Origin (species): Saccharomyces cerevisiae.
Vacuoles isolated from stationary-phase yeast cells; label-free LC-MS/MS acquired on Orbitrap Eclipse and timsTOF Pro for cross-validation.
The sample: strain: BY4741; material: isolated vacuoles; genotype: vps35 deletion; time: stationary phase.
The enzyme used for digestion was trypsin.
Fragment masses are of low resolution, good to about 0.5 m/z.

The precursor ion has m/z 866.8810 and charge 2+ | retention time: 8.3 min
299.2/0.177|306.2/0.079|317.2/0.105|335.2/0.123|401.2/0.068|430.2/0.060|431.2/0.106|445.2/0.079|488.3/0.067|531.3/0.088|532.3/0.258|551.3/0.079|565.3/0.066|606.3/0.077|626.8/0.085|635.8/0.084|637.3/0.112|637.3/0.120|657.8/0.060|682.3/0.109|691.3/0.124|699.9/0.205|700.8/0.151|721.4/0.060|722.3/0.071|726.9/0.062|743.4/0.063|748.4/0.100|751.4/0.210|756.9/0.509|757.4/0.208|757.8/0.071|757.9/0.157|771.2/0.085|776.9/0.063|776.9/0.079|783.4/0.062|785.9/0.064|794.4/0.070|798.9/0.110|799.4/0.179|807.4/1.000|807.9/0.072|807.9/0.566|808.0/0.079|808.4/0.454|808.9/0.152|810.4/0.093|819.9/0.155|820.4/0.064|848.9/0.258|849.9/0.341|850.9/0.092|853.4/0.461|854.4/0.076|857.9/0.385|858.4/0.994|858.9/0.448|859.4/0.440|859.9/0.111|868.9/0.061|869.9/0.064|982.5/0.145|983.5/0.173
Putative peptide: TAEVSHDIENSSQNTT
Conf.: confident
Mods: none; Calculated mass: 1731.7548 Da; Mass error: -4.2 ppm; Cleavages seen: 7 of 15; Protein: Myosin tail region-interacting protein MTI1 (BBC1, P47068); Precursor neutral mass: 1731.747 Da; Cleavage: one end was not made by the enzyme; Residues whose order the peaks leave open: T1-V4, H6-I8, S11-Q13
Ion assignments:
y3-H2O: 317.2
y3: 335.2
b4: 401.2
y4-H2O: 445.2
b5: 488.3
y5-H2O: 532.3
y6: 637.3
b7-H2O: 722.3
y7: 751.4
b14^2: 756.9
b15^2 or y15-H2O^2: 807.4
b8: 853.4
b8 13C: 854.4
p-H2O^2: 857.9
b9: 982.5